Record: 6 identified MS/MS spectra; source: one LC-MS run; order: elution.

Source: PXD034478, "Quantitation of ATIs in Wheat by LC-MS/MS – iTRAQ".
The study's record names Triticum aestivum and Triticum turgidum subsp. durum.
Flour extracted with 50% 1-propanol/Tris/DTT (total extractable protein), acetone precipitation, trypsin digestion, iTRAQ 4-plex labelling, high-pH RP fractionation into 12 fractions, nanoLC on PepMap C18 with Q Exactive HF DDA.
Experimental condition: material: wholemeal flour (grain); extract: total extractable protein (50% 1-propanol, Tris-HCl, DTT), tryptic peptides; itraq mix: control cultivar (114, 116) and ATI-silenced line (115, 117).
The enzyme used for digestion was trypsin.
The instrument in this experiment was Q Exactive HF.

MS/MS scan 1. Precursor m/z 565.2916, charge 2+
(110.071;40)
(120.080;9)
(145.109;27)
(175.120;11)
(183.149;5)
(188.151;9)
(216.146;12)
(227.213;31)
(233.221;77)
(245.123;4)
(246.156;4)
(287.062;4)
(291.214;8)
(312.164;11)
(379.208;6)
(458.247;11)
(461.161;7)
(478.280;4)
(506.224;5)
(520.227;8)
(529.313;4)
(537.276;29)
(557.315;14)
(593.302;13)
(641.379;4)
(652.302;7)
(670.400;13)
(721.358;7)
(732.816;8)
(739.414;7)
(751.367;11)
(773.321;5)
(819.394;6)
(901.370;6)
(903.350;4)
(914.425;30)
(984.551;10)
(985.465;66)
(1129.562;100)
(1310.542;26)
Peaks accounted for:
914.425 y7
537.276 y4
145.109 cleaved tag
593.302 b4
216.146 b1
175.120 y1
751.367 y6
188.151 a1
120.080 immonium F
652.302 y5
721.358 b5
379.208 b2
506.224 YVDQ internal
478.280 b3
245.123 y2-NH3
Best candidate: (itraq4)-AYVDQFSR (confidence 0.99)
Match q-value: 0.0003

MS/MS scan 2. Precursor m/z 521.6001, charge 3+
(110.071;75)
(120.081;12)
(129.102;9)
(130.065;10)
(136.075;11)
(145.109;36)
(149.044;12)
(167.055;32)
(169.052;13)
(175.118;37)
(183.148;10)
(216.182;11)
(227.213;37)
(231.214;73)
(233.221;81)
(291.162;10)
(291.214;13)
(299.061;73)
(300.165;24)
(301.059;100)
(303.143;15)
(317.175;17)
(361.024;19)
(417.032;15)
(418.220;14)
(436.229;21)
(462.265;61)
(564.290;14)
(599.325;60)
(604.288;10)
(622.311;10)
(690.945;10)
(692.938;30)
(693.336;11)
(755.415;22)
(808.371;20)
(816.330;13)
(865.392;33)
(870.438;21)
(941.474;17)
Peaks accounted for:
110.071 immonium H
462.265 y4
599.325 y5
175.118 y1
145.109 cleaved tag
865.392 b7
300.165 y5^2
755.415 y7
870.438 y8
436.229 b3
808.371 b6
941.474 y9
418.220 b3-H2O
120.081 immonium F
622.311 b4
291.162 y5-H2O^2
Best candidate: (itraq4)-FGSWADGVHSTVR (confidence 0.99)
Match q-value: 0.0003

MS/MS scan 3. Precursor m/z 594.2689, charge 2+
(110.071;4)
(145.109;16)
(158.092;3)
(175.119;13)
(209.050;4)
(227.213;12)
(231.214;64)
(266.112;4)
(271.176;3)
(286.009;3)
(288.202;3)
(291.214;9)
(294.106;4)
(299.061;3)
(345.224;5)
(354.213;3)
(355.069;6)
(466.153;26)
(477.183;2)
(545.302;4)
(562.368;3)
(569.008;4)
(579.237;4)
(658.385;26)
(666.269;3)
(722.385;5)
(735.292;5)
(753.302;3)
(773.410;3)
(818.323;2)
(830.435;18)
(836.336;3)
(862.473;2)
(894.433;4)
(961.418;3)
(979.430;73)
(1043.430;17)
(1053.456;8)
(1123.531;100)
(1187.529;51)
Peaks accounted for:
1187.529 precursor
466.153 b3
658.385 y6-CH4SO
830.435 y8-CH4SO
145.109 cleaved tag
175.119 y1
722.385 y6
735.292 b6-H2O
579.237 b4
266.112 a1
294.106 b1
894.433 y8
545.302 y5-CH4SO
753.302 b6
666.269 b5
271.176 y2-NH3
158.092 y1-NH3
836.336 b7-CH4SO
288.202 y2
773.410 y7-CH4SO
Best candidate: (itraq4)-C(mmts)GDLSSM(ox)LR (confidence 0.99)
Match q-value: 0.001

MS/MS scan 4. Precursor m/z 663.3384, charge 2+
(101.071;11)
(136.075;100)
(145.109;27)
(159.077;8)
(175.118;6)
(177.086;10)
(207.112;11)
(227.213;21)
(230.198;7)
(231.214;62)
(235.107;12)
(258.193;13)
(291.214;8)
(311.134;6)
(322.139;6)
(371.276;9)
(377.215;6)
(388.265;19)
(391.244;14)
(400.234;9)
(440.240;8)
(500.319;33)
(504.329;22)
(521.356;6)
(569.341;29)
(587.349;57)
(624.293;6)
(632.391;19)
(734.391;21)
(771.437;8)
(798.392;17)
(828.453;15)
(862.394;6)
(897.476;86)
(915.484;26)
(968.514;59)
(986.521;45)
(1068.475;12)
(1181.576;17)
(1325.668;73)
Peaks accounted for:
136.075 immonium Y
897.476 b8-H2O
1325.668 precursor
968.514 b9-H2O
587.349 b4
986.521 b9
500.319 b3
569.341 b4-H2O
145.109 cleaved tag
915.484 b8
828.453 b7
258.193 b1
1068.475 y11
235.107 AY internal
207.112 AY-CO internal
177.086 y2
371.276 b2
771.437 b6
159.077 y2-H2O
230.198 a1
322.139 y3-H2O
Best candidate: (itraq4)-LLESPSGSAYAS (confidence 0.99)
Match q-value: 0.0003

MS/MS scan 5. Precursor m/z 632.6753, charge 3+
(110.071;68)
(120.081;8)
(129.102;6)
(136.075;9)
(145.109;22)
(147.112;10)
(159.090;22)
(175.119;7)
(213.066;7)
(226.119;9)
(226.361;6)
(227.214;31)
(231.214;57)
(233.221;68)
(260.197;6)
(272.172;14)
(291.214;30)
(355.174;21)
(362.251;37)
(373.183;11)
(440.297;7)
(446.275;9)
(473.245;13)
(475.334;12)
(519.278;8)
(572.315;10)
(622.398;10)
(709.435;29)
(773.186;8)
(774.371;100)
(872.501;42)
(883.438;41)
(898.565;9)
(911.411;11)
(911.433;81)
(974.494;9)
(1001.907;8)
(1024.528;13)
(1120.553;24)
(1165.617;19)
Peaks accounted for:
774.371 b6
911.433 b7
110.071 immonium H
872.501 y6
883.438 a7
362.251 y2
291.214 y1
709.435 y5
145.109 cleaved tag
473.245 b3
475.334 y3
622.398 y4
572.315 b4
136.075 immonium Y
120.081 immonium F
Best candidate: (itraq4)-AQEVSDHIYSFIAK(itraq4) (confidence 0.99)
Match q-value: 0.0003

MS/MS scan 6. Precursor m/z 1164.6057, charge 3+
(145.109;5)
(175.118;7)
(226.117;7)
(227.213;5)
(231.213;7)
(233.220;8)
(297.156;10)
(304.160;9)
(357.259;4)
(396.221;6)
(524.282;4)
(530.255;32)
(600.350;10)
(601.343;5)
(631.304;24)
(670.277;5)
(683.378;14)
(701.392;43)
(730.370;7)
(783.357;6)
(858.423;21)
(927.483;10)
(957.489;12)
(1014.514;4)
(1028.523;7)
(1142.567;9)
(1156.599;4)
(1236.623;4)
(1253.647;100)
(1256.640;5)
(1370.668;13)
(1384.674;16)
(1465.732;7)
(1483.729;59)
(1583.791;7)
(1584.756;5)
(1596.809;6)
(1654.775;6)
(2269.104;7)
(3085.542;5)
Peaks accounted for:
1253.647 y11
1483.729 b14
701.392 b5
530.255 y4
631.304 y5
858.423 y7
1384.674 y12
683.378 b5-H2O
1370.668 b13
957.489 y8
927.483 b7
297.156 PQA internal
600.350 b4
1142.567 b10
304.160 y2
1465.732 b14-H2O
226.117 PQ internal
1028.523 y9
1583.791 y14
730.370 y6
175.118 y1
396.221 PQAV internal
1596.809 b15
145.109 cleaved tag
1256.640 b12
357.259 b2
1014.514 b8
1156.599 y10
524.282 PQAVQ internal
1236.623 y11-NH3
Best candidate: (itraq4)-LVNETPESGAGGNILGALAAQMPQAVQVTPEER (confidence 0.99)
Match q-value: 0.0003